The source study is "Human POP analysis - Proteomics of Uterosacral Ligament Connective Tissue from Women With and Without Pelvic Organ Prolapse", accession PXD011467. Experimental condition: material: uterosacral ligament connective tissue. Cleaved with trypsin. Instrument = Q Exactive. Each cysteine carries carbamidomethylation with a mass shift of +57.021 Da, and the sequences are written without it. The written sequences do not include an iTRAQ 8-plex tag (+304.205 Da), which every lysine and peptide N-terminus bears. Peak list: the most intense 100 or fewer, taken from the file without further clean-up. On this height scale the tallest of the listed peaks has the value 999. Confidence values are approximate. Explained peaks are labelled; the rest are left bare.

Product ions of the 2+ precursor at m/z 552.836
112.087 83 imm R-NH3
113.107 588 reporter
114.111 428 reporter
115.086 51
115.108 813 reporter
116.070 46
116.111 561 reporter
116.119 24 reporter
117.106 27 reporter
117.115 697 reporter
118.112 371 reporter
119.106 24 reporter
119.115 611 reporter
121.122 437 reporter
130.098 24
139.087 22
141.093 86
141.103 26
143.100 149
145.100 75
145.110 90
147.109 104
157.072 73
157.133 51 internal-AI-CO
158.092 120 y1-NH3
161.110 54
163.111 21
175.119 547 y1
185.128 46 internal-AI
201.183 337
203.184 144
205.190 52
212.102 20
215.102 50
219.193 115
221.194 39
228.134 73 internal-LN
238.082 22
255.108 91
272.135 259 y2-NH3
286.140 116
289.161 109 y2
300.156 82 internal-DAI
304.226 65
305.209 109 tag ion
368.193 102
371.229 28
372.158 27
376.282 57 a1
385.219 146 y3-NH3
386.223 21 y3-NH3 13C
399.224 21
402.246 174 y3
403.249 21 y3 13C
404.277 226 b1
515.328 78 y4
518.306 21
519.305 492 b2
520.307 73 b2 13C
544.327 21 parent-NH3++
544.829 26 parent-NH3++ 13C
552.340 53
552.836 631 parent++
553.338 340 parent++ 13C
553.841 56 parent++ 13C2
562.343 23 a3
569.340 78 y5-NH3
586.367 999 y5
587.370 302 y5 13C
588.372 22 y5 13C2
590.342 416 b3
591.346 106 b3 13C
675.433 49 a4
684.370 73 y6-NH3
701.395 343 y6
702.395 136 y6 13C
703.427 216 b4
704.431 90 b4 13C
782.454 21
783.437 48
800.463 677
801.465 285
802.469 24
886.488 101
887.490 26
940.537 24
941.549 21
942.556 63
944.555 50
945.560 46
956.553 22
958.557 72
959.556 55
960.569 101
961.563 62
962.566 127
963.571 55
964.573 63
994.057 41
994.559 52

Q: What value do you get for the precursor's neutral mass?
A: Evaluating 2 × (m/z − 1.00728) gives 1103.657 Da.

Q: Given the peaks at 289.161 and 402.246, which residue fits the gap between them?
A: The spacing of 113.085 matches leucine or isoleucine (L/I), whose residue mass is 113.084.

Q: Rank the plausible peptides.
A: VDAILNR
Confidence in the match: 0.99

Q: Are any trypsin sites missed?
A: No missed sites.

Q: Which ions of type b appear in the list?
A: b1, b2, b3 and b4.

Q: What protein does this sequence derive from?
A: Collagen alpha-3(VI) chain (COL6A3, P12111), residues 1862 to 1868.

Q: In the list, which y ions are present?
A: y1, y2, y3, y4, y5 and y6.